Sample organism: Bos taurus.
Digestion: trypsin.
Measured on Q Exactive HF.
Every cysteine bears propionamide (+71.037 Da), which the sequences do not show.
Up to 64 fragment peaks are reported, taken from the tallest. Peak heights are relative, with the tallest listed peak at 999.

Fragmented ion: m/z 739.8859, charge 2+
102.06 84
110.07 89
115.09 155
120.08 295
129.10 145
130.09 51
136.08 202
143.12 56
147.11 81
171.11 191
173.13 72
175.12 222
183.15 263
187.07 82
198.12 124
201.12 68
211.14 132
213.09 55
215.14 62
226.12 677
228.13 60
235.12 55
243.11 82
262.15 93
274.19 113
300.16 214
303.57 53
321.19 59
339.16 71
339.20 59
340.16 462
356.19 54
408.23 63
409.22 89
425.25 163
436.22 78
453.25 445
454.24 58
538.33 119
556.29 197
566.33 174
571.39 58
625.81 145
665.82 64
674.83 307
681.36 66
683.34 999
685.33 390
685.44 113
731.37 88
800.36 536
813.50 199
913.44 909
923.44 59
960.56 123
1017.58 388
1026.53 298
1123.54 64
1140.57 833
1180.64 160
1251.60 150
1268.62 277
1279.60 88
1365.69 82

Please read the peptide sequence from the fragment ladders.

The precursor has m/z 739.8859 and charge 2+, which gives a neutral mass of 1477.757 Da.

y series read C-terminus first; origin at water plus a proton (19.018):
y1 175.12: +156.10 = R
y2 262.15: +87.03 = S
y3 409.22: +147.07 = F
y4 556.29: +147.07 = F
y5 685.33: +129.04 = E
y6 800.36: +115.03 = D
y7 913.44: +113.08 = L/I
y8 1026.53: +113.09 = L/I
y9 1140.57: +114.04 = N
y10 1268.62: +128.05 = Q
y11 1365.69: +97.07 = P
Delta mass, final y ion to intact peptide (MH+): 113.07 = L/I

From a start of one proton (1.007), the b ions read from the N-terminal end:
b2 211.14: +210.13 = a gap that could be L/I + P
b3 339.20: +128.06 = Q
b4 453.25: +114.05 = N
b5 566.33: +113.08 = L/I

Assigned peptide IPQNIIDEFFSR, theoretical mass 1477.757 Da. The ladders do not distinguish L from I.

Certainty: 0.99
Assignments: 102.06 imm E; 120.08 imm F; 175.12 y1; 183.15 a2; 198.12 int. PQ-28; 211.14 b2; 226.12 int. PQ; 228.13 int. NI; 243.11 int. QN; 262.15 y2; 321.19 b3-18; 339.20 b3; 340.16 int. PQN; 356.19 int. QNI; 409.22 y3; 425.25 a4; 436.22 b4-17; 453.25 b4; 538.33 a5; 556.29 y4; 566.33 b5; 625.81 y10-18^2; 674.83 y11-17^2; 681.36 int. PQNIID; 683.34 y11^2; 685.33 y5; 731.37 precursor-17^2; 800.36 y6; 913.44 y7; 1026.53 y8; 1123.54 y9-17; 1140.57 y9; 1251.60 y10-17; 1268.62 y10; 1365.69 y11
Further peaks fit a co-eluting peptide: LGEYGFQNALIVR [z=2] - 171.11 b2; 274.19 y2; 300.16 b3; 571.39 y5; 685.44 y6; 813.50 y7; 960.56 y8; 1017.58 y9; 1180.64 y10